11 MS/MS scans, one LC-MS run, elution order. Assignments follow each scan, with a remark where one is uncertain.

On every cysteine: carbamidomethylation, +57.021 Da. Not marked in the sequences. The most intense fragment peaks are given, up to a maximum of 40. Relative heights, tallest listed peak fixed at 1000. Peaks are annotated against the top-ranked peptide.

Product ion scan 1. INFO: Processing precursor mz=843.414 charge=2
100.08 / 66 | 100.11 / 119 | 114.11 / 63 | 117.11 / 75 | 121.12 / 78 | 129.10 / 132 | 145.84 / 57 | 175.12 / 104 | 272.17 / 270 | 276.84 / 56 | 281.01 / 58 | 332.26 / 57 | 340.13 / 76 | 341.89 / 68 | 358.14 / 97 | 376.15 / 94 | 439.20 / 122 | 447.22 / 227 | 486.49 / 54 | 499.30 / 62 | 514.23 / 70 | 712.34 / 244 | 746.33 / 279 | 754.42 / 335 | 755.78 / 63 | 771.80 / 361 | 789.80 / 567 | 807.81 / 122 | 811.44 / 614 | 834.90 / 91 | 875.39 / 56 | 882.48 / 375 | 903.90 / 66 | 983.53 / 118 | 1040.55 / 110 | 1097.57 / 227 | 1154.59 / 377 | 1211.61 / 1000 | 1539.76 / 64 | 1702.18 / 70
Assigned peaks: y1 at 175.12; y2 at 272.17; b5-H2O at 358.14; b5 at 376.15; y5 at 499.30; b7-H2O at 514.23; y8 at 754.42; y9 at 811.44; precursor-NH3(2+) at 834.90; b12 at 875.39; y10 at 882.48; y11 at 983.53; y12 at 1040.55; y13 at 1097.57; y14 at 1154.59; y15 at 1211.61
Likeliest peptide: SSGSGVGGGGTAGPGTGGLPR
Confidence: firm, 99%
Monoisotopic mass: 1684.8129 Da; Share of listed intensity explained: 56%; Bond coverage: 12 of 20

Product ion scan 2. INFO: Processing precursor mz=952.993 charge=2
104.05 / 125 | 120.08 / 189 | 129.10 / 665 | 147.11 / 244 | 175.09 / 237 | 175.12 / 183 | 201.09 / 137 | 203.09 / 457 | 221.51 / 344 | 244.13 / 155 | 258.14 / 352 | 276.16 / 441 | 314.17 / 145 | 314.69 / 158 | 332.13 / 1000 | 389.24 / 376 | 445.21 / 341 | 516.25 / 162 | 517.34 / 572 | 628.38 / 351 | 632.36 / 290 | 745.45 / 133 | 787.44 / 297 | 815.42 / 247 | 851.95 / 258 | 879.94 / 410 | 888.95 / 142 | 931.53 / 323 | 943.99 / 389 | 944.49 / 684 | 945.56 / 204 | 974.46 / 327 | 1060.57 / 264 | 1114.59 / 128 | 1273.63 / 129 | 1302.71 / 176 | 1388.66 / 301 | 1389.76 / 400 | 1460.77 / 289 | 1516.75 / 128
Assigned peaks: imm. M at 104.05; y1-H2O at 129.10; y1 at 147.11; a2 at 175.09; internal-AE at 201.09; b2 at 203.09; internal-DK at 244.13; y2-H2O at 258.14; y2 at 276.16; internal-AEL at 314.17; b3 at 332.13; y3 at 389.24; b4 at 445.21; b5 at 516.25; y4 at 517.34; y5 at 632.36; y6 at 745.45; y13(2+) at 787.44; b14(2+) at 815.42; y14(2+) at 851.95; b15(2+) at 879.94; y7 at 931.53; precursor-H2O(2+) at 943.99; precursor-NH3(2+) at 944.49; b9 at 974.46; y8 at 1060.57; b11 at 1273.63; y10 at 1302.71; b12 at 1388.66; y12 at 1460.77; b13 at 1516.75
Likeliest peptide: MAELASNKEWLDKIEK
Confidence: firm, 99%
Monoisotopic mass: 1903.9713 Da; Share of listed intensity explained: 83%; Bond coverage: 13 of 15

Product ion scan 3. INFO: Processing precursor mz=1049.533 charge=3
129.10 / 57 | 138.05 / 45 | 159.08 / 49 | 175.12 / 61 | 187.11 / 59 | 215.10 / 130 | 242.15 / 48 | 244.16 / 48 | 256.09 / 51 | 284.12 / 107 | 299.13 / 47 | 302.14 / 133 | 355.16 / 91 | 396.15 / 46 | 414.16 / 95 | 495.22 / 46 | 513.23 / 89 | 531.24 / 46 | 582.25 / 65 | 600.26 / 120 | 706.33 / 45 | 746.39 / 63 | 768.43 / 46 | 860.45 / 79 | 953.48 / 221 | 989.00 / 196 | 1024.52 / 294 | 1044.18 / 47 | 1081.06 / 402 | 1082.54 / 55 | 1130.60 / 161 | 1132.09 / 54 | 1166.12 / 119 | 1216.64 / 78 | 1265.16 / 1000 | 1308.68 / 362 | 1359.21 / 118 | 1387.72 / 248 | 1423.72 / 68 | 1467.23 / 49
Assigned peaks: internal-SA at 159.08; y1 at 175.12; a2 at 187.11; b2 at 215.10; b3-H2O at 284.12; b3 at 302.14; b4-H2O at 355.16; b6-H2O at 513.23; b6 at 531.24; b7-H2O at 600.26; y18(2+) at 746.39; y8 at 768.43; y20(2+) at 860.45; y22(2+) at 953.48; y23(2+) at 989.00; y24(2+) at 1024.52; y25(2+) at 1081.06; y26(2+) at 1130.60; y27(2+) at 1166.12; y28(2+) at 1216.64; y29(2+) at 1265.16; y30(2+) at 1308.68; y31(2+) at 1359.21; y32(2+) at 1387.72
Likeliest peptide: VDSAGTSPTAVLAAGEEVGAGGGPGGGRPGAGTPLR
Confidence: good, 90%
Monoisotopic mass: 3145.5752 Da; Share of listed intensity explained: 83%; Bond coverage: 17 of 35

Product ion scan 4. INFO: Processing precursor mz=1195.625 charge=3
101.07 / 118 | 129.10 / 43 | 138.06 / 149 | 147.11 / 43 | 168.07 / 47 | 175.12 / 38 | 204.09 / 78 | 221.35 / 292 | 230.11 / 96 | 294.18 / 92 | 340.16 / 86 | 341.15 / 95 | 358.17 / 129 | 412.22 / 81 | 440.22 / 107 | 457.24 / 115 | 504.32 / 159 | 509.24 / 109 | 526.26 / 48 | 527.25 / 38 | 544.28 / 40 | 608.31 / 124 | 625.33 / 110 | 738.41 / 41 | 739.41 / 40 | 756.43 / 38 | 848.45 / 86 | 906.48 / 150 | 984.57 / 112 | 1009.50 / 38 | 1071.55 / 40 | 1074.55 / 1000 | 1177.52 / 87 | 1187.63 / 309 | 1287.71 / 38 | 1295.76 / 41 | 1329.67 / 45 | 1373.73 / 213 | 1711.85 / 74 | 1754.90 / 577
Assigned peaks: imm. Q at 101.07; y1-H2O at 129.10; y1 at 147.11; y2 at 294.18; internal-QTQ-H2O at 340.16; internal-PEGG at 341.15; internal-QTQ at 358.17; internal-QTQV at 457.24; y4 at 504.32; y8 at 848.45; y17-H2O(2+) at 906.48; y10 at 1074.55; y11 at 1187.63; y13 at 1373.73
Likeliest peptide: LKTASDFITKM[Oxidation]DYPKQTQVSVLPEGGETPLFK
Confidence: tentative, 60%

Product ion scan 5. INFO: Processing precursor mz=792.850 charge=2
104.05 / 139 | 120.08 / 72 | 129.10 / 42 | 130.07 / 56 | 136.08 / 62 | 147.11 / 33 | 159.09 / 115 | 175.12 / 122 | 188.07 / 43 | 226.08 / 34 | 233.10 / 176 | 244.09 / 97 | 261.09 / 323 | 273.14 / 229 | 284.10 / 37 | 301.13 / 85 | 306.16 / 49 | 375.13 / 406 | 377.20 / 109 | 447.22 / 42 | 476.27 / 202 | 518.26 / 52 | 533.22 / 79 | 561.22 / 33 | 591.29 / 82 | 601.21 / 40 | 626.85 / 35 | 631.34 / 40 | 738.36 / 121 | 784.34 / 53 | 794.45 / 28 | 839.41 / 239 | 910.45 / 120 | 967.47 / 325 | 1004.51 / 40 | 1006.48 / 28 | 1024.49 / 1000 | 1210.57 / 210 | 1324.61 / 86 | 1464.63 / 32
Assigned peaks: imm. M at 104.05; imm. F at 120.08; imm. W at 159.09; y1 at 175.12; internal-EN-H2O at 226.08; a2 at 233.10; internal-EN at 244.09; b2 at 261.09; internal-NW-CO at 273.14; internal-NW at 301.13; y2 at 306.16; b3 at 375.13; y3 at 377.20; y4 at 476.27; a4 at 533.22; b4 at 561.22; y5 at 591.29; b5-NH3 at 601.21; y6 at 738.36; precursor-NH3(2+) at 784.34; y7 at 839.41; y8 at 910.45; y9 at 967.47; y10-H2O at 1006.48; y10 at 1024.49; y11 at 1210.57; y12 at 1324.61
Likeliest peptide: MENWGGATFDVAMR
Confidence: firm, 99%
Monoisotopic mass: 1583.6861 Da; Share of listed intensity explained: 89%; Bond coverage: 12 of 13

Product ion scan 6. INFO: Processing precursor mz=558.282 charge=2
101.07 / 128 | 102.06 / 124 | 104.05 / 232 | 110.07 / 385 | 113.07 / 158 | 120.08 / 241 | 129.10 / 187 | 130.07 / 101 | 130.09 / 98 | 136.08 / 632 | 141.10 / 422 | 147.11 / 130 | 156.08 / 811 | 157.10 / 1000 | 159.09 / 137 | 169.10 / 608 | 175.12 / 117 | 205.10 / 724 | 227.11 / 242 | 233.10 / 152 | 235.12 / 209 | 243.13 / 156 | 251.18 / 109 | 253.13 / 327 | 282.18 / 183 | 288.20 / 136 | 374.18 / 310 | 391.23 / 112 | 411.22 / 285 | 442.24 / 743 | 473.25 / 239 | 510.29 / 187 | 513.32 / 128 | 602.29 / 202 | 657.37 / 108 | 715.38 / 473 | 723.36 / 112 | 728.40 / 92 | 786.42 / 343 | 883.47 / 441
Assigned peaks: imm. E at 102.06; imm. M at 104.05; imm. H at 110.07; imm. F at 120.08; internal-PA-CO at 141.10; y1 at 156.08; internal-PA at 169.10; a2 at 205.10; y2 at 227.11; b2 at 233.10; internal-LE at 243.13; internal-PAL at 282.18; y3 at 374.18; internal-PALE at 411.22; y8(2+) at 442.24; y4 at 473.25; internal-PALEV at 510.29; y5 at 602.29; internal-PALEVF at 657.37; y6 at 715.38; y7 at 786.42; y8 at 883.47
Likeliest peptide: TMPALEVFAH
Confidence: firm, 99%
Monoisotopic mass: 1114.5481 Da; Share of listed intensity explained: 66%; Bond coverage: 8 of 9

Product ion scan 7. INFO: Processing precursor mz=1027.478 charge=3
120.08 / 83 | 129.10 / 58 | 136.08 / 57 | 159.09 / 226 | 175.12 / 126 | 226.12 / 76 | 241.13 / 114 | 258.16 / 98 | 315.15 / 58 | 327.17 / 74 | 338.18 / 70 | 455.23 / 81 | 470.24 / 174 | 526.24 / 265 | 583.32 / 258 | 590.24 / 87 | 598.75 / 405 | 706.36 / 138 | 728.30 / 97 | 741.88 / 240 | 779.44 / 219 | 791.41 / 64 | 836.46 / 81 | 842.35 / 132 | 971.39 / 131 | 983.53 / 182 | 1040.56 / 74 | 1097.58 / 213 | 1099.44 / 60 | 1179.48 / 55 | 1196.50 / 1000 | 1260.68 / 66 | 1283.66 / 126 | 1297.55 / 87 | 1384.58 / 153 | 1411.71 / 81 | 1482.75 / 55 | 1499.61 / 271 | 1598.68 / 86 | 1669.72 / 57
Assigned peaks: imm. F at 120.08; imm. Y at 136.08; imm. W at 159.09; y1 at 175.12; internal-PQ at 226.12; b2-NH3 at 241.13; b2 at 258.16; internal-WQ at 315.15; internal-TPQ at 327.17; y2 at 338.18; b4 at 470.24; y4 at 526.24; b5 at 583.32; y10-NH3(2+) at 590.24; y10(2+) at 598.75; b13(2+) at 706.36; y6 at 728.30; b14(2+) at 741.88; b7 at 779.44; b15(2+) at 791.41; b8 at 836.46; y7 at 842.35; y8 at 971.39; b9 at 983.53; b10 at 1040.56; b11 at 1097.58; y9 at 1099.44; y10-NH3 at 1179.48; y10 at 1196.50; b12 at 1283.66; y11 at 1297.55; y12 at 1384.58; b13 at 1411.71; b14 at 1482.75; y13 at 1499.61; y14 at 1598.68; y15 at 1669.72
Likeliest peptide: TRPDLPVGFGGWQAVDSTPQENSDGMYR
Confidence: firm, 99%
Monoisotopic mass: 3079.4094 Da; Share of listed intensity explained: 97%; Bond coverage: 22 of 27

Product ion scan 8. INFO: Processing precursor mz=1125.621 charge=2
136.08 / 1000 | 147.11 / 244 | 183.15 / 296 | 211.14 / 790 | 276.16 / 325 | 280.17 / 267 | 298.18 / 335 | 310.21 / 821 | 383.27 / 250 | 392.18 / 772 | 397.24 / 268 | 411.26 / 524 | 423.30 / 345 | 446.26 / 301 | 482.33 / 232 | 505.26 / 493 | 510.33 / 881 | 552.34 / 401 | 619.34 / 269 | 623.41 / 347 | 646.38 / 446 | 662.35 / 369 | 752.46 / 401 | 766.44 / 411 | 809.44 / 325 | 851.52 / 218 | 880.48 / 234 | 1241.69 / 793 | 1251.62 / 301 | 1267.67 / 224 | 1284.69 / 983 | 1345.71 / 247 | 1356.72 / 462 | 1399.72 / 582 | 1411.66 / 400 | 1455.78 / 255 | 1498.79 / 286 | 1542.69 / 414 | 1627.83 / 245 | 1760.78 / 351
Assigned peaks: y1 at 147.11; y2 at 276.16; b3-H2O at 280.17; b3 at 298.18; internal-PLV at 310.21; a4 at 383.27; internal-SPLV at 397.24; b4 at 411.26; internal-PLVL at 423.30; a5 at 482.33; b5 at 510.33; internal-PLVLE at 552.34; b6 at 623.41; y5 at 662.35; b7 at 752.46; b8 at 851.52; y11-NH3 at 1267.67; y11 at 1284.69; y12 at 1399.72; y13 at 1498.79; y14 at 1627.83
Likeliest peptide: LSPLVLEVDPNIQAVRTQ[Deamidated]EK
Confidence: tentative, 50%
Alternative assignments: LSPLVLEVDPNIQ[Deamidated]AVRTQEK - speculative, 25%; LSPLVLEVDPNIQAVR[Deamidated]TQEK - speculative, 15%; LSPLVLEVDPN[Deamidated]IQAVRTQEK - speculative, 10%
The fragments leave the site open.

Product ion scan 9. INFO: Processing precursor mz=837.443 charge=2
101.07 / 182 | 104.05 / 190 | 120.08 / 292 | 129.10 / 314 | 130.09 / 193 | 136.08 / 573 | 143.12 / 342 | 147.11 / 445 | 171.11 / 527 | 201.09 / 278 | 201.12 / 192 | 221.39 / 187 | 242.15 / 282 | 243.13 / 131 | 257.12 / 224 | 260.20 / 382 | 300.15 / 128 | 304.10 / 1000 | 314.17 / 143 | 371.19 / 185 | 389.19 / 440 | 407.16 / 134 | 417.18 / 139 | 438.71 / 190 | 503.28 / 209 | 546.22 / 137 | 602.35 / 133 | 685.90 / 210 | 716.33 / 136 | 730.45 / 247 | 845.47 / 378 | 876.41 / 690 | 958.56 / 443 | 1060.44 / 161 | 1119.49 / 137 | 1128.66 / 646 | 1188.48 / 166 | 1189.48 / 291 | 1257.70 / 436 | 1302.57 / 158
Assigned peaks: imm. M at 104.05; y1-H2O at 129.10; y1-NH3 at 130.09; internal-GL-CO at 143.12; y1 at 147.11; internal-GL at 171.11; internal-IE at 243.13; y2 at 260.20; internal-IEG at 300.15; b3 at 304.10; a4 at 389.19; b4 at 417.18; y4 at 503.28; b5 at 546.22; y5 at 602.35; y12(2+) at 685.90; b7 at 716.33; y6 at 730.45; y7 at 845.47; y8 at 958.56; y10 at 1128.66; y11 at 1257.70
Likeliest peptide: MGDIEGLIDKVNELK
Confidence: firm, 99%
Monoisotopic mass: 1672.8706 Da; Share of listed intensity explained: 62%; Bond coverage: 10 of 14

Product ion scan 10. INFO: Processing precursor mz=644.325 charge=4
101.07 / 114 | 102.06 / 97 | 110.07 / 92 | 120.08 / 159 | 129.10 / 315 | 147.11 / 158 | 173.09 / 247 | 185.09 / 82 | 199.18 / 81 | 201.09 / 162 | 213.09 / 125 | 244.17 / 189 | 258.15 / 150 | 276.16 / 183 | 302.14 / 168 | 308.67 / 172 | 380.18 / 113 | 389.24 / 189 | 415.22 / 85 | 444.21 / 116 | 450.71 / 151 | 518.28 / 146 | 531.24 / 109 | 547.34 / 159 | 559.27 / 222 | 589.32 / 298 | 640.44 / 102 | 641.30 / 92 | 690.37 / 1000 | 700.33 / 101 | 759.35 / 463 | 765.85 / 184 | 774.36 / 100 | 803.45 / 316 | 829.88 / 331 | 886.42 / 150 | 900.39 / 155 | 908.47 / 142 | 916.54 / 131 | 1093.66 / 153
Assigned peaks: imm. Q at 101.07; imm. E at 102.06; imm. H at 110.07; imm. F at 120.08; y1-H2O at 129.10; y1 at 147.11; a2 at 173.09; internal-PS at 185.09; b2 at 201.09; internal-DP at 213.09; y2-H2O at 258.15; y2 at 276.16; internal-TAE at 302.14; b7(2+) at 380.18; y3 at 389.24; internal-LTAE at 415.22; b4 at 444.21; y4 at 518.28; b5 at 531.24; y5 at 589.32; internal-PSFTHA at 641.30; y6 at 690.37; b13(2+) at 700.33; b7 at 759.35; b14(2+) at 765.85; y7 at 803.45; b15(2+) at 829.88; b16(2+) at 886.42; y16(2+) at 908.47; y8 at 916.54
Likeliest peptide: AEKDSLDPSFTHAMQLLTAEIEK
Confidence: firm, 99%
Monoisotopic mass: 2573.2683 Da; Share of listed intensity explained: 80%; Bond coverage: 14 of 22

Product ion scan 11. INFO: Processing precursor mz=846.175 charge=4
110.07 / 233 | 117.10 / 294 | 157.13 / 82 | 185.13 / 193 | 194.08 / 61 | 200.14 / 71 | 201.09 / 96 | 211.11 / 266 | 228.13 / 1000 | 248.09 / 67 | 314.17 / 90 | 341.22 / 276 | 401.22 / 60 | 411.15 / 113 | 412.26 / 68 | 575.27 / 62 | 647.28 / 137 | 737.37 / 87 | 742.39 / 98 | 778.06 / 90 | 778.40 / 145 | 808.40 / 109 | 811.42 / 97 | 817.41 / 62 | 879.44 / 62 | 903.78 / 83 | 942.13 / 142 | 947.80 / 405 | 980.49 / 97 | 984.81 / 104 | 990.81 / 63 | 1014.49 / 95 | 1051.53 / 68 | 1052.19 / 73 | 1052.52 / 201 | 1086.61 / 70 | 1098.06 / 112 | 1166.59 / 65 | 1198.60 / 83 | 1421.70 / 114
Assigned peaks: imm. H at 110.07; internal-LA-CO at 157.13; internal-LA at 185.13; a2 at 200.14; internal-AE at 201.09; b2-NH3 at 211.11; b2 at 228.13; y2 at 248.09; internal-LAE at 314.17; b3 at 341.22; y3 at 411.15; b4 at 412.26; y5 at 647.28; y25(3+) at 947.80; y26(3+) at 990.81; y27(3+) at 1014.49; y28(3+) at 1052.19; y28(3+) iso1 at 1052.52
Likeliest peptide: VQLAEPDLEQAAHLIQALSNHEDVIHVYDN
Confidence: tentative, 60%

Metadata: The sample originates from Homo sapiens. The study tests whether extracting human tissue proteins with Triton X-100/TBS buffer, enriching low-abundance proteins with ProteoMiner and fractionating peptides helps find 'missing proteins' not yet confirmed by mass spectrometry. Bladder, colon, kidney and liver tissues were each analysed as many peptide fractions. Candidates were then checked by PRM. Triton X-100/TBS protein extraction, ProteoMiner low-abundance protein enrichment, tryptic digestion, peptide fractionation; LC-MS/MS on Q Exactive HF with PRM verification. Sample details: material: kidney tissue; method: LC-MS/MS, Q Exactive HF. Peptide fragmentation: HCD.